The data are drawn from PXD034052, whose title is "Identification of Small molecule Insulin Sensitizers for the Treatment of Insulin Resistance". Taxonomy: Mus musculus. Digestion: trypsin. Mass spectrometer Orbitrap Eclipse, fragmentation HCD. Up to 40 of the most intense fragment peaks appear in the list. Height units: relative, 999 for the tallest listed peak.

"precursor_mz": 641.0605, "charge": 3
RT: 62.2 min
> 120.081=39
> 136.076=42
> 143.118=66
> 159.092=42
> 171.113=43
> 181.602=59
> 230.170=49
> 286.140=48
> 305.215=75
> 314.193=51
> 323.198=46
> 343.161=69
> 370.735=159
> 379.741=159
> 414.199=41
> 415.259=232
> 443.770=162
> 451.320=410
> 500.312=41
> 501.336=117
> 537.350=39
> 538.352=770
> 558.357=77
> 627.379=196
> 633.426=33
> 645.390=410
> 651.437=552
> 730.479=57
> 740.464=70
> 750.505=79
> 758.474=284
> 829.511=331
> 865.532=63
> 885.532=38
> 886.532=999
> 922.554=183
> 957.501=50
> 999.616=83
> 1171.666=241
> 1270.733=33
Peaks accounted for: b(7) 886.532, y(2) 538.352, y(3) 651.437, y(1) 451.320, b(4) 645.390, b(6) 829.511, b(5) 758.474, b(10) 1171.666, b(4)-H2O 627.379, y(6) 922.554, b(2) 501.336, b(8) 999.616, y(4) 750.505, b(3) 558.357, whole tag 305.215, b(5)-H2O 740.464, GIGD internal 343.161, GI-CO internal 143.118, y(5) 865.532, a(5) 730.479, IGD internal 286.140, GI internal 171.113, y(3)-H2O 633.426, b(11) 1270.733
Assignment: (tmtpro)-PVGSLAGIGDVLSK(tmtpro)
Confidence: 99%
Modified residues: a TMTpro tag on the N-terminus and a TMTpro tag on K14 | Calculated monoisotopic mass: 1920.1541 Da | Mass error: +2.9 ppm | Intensity explained: 81% | Species: Mus musculus | Neutral mass: 1920.160 Da | Order not fixed by the main ion series: P1-V2